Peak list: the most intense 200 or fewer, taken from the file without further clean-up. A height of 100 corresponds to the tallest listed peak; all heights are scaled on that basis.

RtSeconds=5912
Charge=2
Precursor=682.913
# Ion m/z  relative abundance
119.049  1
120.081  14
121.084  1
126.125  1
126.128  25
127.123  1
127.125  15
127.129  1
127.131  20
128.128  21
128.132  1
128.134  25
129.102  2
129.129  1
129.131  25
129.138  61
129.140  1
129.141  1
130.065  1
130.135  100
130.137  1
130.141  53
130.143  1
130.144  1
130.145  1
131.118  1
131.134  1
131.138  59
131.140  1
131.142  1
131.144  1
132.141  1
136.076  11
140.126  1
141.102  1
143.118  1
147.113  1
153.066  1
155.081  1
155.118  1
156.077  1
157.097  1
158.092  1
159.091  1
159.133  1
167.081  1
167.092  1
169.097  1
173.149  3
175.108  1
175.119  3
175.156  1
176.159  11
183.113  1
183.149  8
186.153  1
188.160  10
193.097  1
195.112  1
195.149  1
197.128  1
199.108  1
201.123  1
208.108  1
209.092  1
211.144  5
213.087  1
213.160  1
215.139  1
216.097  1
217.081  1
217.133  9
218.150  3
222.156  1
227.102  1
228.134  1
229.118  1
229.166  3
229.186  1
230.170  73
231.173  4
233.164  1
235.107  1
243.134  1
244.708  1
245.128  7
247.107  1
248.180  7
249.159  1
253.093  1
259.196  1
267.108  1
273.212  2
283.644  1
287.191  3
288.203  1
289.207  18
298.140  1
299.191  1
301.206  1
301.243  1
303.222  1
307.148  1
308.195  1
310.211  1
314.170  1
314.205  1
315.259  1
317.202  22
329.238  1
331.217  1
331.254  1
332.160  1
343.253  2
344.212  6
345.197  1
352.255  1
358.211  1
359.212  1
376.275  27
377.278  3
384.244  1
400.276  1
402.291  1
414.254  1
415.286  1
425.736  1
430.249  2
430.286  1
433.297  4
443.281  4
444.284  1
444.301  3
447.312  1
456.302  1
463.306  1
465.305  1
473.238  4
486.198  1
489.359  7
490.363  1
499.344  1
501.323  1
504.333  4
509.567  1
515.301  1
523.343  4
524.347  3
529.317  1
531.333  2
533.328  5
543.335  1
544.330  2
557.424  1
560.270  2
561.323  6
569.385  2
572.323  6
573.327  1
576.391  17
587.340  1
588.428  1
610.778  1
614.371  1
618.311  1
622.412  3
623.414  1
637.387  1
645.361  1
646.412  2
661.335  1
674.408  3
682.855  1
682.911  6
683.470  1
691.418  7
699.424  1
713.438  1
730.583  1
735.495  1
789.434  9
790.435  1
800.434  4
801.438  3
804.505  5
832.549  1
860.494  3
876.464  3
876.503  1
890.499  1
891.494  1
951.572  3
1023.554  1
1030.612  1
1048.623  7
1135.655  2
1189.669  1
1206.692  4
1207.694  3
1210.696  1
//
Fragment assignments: 120.081 imm. F; 121.084 imm. F 13C; 126.125 tag reporter; 126.128 tag reporter; 127.123 tag reporter; 127.125 tag reporter; 127.129 tag reporter; 127.131 tag reporter; 128.128 tag reporter; 128.132 tag reporter; 128.134 tag reporter; 129.129 tag reporter; 129.131 tag reporter; 129.138 tag reporter; 129.140 tag reporter; 129.141 tag reporter; 130.135 tag reporter; 130.137 tag reporter; 130.141 tag reporter; 130.143 tag reporter; 130.144 tag reporter; 130.145 tag reporter; 131.134 tag reporter; 131.138 tag reporter; 131.140 tag reporter; 131.142 tag reporter; 131.144 tag reporter; 230.170 cleaved tag; 231.173 cleaved tag 13C; 289.207 a1; 317.202 b1; 358.211 internal PFL; 376.275 y1; 377.278 y1 13C; 414.254 b2; 473.238 internal PFLD; 489.359 y2; 490.363 y2 13C; 533.328 a3; 560.270 internal PFLDS; 561.323 b3; 576.391 y3; 646.412 a4; 674.408 b4; 682.911 prec^2+; 691.418 y4; 789.434 b5; 790.435 b5 13C; 804.505 y5; 876.464 b6; 951.572 y6; 1030.612 y7-H2O; 1048.623 y7
Best match: [TMT6plex]-SPFLDSLK[TMT6plex]
Chance of being right: 99%
Mods: a TMT 6/10/11-plex tag on the N-terminus and a TMT 6/10/11-plex tag on K8 | Theoretical neutral mass: 1363.8117 Da | Neutral mass: 1363.811 Da | Order not shown by the fragments: none

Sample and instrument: Protease for the digest: trypsin. Recorded with HCD fragmentation (instrument: Q Exactive).